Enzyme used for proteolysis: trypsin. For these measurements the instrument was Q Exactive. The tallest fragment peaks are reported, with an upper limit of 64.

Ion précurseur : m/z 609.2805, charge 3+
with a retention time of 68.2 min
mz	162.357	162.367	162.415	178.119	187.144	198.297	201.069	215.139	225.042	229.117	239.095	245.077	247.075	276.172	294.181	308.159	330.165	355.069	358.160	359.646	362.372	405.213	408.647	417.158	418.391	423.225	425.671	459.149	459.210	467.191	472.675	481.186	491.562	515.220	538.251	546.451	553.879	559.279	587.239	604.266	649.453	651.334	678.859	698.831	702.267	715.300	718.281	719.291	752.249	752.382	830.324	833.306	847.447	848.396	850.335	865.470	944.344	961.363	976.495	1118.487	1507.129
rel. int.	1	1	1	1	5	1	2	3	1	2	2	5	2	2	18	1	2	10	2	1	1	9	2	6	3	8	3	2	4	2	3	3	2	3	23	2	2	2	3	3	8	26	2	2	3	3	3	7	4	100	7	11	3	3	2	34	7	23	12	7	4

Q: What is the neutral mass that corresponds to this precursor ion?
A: Neutral mass = 3 × (m/z − 1.00728) = 1824.820 Da.

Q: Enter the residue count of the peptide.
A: A total of 15 residues.

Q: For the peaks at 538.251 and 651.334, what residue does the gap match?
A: Taking the difference yields 113.083, in agreement with leucine or isoleucine (L/I), residue mass 113.084.

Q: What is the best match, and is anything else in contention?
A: MDKNNDDQITLDEFK 99%

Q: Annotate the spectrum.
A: 294.181 -> y2 | 423.225 -> y3 | 538.251 -> y4 | 651.334 -> y5 | 752.382 -> y6 | 865.470 -> y7 | 247.075 -> b2 | 718.281 -> b6 | 359.646 -> b6++ | 833.306 -> b7 | 417.158 -> b7++ | 961.363 -> b8 | 481.186 -> b8++ | 276.172 -> y2-H2O | 405.213 -> y3-H2O | 847.447 -> y7-H2O | 976.495 -> y8-NH3 | 408.647 -> b7-NH3++ | 944.344 -> b8-NH3 | 472.675 -> b8-NH3++ | 187.144 -> internal IT-CO | 215.139 -> internal IT | 229.117 -> internal LD | 245.077 -> internal DE | 330.165 -> internal TLD | 358.160 -> internal LDE | 459.149 -> internal NNDD | 459.210 -> internal TLDE

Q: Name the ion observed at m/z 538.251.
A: The peak at m/z 538.251 is the ion y4, which here means the last 4 residues (DEFK), charge 1+.

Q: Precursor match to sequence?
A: Using the theoretical m/z of 609.2806, one obtains an error of -0.2 ppm.

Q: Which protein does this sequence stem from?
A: Visinin-like protein 1b (vsnl1b, A0A6P6LMU4, Carassius auratus), residues 158 to 172.